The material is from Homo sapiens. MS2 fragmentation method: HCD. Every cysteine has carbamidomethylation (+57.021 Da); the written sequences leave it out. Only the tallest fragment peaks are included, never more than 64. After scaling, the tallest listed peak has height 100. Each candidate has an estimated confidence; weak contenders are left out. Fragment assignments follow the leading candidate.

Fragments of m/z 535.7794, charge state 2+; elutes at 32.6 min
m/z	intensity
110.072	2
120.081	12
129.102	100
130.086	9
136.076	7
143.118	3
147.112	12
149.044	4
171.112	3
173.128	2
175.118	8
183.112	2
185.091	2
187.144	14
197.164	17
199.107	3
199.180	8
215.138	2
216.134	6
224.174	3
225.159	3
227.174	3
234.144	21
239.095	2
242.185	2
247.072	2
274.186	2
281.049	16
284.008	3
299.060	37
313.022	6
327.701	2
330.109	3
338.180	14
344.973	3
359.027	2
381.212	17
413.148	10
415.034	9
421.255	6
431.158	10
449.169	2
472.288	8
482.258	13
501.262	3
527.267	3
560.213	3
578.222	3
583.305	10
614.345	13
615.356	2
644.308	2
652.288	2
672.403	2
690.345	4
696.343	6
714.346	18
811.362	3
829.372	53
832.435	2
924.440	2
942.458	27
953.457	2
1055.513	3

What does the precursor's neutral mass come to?
1069.544 Da, found by subtracting 1.00728 from the m/z and multiplying the difference by 2.

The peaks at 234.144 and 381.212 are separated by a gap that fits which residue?
Gap 147.068: phenylalanine (F), residue mass 147.068.

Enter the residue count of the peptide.
The peptide is 9 residues long.

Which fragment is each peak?
147.11 [y1], 234.14 [y2], 381.21 [y3], 482.26 [y4], 583.31 [y5], 714.35 [y6], 829.37 [y7], 942.46 [y8], 242.19 [b2], 690.35 [b6], 924.44 [b8], 129.10 [y1-H2O], 130.09 [y1-NH3], 216.13 [y2-H2O], 811.36 [y7-H2O], 224.17 [b2-H2O], 225.16 [b2-NH3], 527.27 [precursor-NH3²⁺], 449.17 [int. DMTT], 120.08 [immonium F]

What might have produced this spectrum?
KIDMTTFSK
Probability: 99%

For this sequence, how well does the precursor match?
m/z (calc) = 535.7812; error = -3.3 ppm.

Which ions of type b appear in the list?
b2, b6 and b8.

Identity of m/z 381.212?
Identity of m/z 381.212: y3 - the last 3 residues (FSK), charge 1+.